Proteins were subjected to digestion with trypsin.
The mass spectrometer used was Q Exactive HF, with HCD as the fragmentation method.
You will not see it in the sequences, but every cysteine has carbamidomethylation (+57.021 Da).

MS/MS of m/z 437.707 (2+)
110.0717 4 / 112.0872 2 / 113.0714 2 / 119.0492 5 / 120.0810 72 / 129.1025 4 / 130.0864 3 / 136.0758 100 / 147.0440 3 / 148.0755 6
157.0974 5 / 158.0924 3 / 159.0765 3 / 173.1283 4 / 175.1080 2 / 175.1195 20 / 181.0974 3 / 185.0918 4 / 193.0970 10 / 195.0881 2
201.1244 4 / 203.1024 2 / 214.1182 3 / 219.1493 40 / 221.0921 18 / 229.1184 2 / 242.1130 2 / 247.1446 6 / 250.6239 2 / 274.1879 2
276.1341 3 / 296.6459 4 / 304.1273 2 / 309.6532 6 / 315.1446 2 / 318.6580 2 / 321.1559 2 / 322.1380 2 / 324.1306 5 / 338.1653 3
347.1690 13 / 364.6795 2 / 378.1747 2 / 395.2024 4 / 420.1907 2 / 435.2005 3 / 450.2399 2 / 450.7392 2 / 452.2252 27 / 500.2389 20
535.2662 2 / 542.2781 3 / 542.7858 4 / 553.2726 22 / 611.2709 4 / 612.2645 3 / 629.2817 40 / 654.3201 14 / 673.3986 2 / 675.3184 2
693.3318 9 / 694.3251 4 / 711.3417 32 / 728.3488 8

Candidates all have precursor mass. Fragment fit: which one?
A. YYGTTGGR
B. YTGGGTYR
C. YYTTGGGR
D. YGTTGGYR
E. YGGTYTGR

Result: D, YGTTGGYR.

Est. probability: 0.99
Peaks accounted for: immonium R-NH3 112.0872; immonium Y 136.0758; y1-NH3 158.0924; int(GT) 159.0765; int(TT-CO) 175.1080; y1 175.1195; int(TT-H2O) 185.0918; a2 193.0970; int(TT) 203.1024; b2 221.0921; b3-H2O 304.1273; y6-H2O 2+ 318.6580; y2-NH3 321.1559; b3 322.1380; y7-H2O 2+ 347.1690; y3-NH3 378.1747; y3 395.2024; y4-NH3 435.2005; y4 452.2252; y5-H2O 535.2662; y5 553.2726; y6 654.3201; y7-H2O 693.3318; y7 711.3417